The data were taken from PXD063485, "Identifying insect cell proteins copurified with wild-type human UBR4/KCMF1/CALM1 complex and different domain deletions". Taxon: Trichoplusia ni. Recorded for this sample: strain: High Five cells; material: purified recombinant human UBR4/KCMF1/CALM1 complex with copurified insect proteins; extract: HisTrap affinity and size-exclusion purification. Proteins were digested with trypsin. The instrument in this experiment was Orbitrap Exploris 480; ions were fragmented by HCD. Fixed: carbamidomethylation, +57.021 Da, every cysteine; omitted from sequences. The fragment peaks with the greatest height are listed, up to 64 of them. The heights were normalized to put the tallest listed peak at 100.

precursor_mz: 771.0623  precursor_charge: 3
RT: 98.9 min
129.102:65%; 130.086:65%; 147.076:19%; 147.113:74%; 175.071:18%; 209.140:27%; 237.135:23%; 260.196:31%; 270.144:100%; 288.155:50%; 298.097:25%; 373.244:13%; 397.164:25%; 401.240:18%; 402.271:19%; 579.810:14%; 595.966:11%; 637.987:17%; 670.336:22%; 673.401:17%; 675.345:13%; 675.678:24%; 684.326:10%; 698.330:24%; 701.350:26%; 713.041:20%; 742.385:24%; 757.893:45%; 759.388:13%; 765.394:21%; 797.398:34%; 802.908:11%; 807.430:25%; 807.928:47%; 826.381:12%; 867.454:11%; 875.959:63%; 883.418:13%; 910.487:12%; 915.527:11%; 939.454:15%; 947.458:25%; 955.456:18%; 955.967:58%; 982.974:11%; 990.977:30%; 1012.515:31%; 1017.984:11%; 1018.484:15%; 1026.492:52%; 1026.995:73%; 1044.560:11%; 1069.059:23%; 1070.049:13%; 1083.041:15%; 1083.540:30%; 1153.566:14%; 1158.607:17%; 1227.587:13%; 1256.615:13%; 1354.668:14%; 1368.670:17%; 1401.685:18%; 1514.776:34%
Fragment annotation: 129.102 [y1-H2O] | 130.086 [y1-NH3] | 147.076 [a2] | 147.113 [y1] | 175.071 [b2] | 209.140 [internal HV-CO] | 237.135 [internal HV] | 260.196 [y2] | 270.144 [b3-H2O] | 288.155 [b3] | 298.097 [internal CH] | 373.244 [a4] | 397.164 [internal CHV] | 401.240 [b4] | 402.271 [y4] | 579.810 [y10++] | 670.336 [a6] | 673.401 [y6] | 675.345 [y17+++] | 675.678 [y17+++ isotope] | 698.330 [b6] | 701.350 [y12++] | 713.041 [y18+++] | 757.893 [y13++] | 765.394 [p-NH3+++] | 797.398 [b7] | 807.430 [y14++] | 807.928 [y14++ isotope] | 867.454 [y15-NH3++] | 875.959 [y15++] | 910.487 [b8] | 915.527 [y8] | 947.458 [y16-NH3++] | 955.456 [b16++] | 955.967 [y16++] | 990.977 [b17++] | 1012.515 [y17++] | 1017.984 [b18-NH3++] | 1018.484 [b18-NH3++ isotope] | 1026.492 [b18++] | 1026.995 [b18++ isotope] | 1044.560 [y9] | 1069.059 [y18++] | 1083.041 [b19++] | 1083.540 [b19++ isotope] | 1153.566 [b10] | 1158.607 [y10] | 1401.685 [y12] | 1514.776 [y13]
Possible sequences: {"SSLLCHVLNENEEIRDAALK": "99%"}
Formula: C97H163N29O34S
Matched intensity: 88%
Bonds covered: 15 of 19
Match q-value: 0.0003
Peptide ends: one end was not made by the enzyme